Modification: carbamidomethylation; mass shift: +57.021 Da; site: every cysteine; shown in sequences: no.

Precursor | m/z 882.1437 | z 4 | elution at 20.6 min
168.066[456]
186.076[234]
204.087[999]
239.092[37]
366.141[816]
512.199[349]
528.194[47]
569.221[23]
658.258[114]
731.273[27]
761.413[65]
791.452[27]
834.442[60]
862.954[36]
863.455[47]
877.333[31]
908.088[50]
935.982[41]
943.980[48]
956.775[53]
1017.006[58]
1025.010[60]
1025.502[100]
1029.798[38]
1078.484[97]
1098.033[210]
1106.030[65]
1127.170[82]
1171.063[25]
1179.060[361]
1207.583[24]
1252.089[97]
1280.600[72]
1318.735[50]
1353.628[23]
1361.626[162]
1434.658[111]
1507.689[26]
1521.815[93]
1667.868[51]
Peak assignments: none
Best match: no reliable match
Measured neutral mass: 3524.546 Da

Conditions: The sample is from Homo sapiens. The peptides come from proteins digested with trypsin. Instrument of acquisition: Orbitrap Fusion.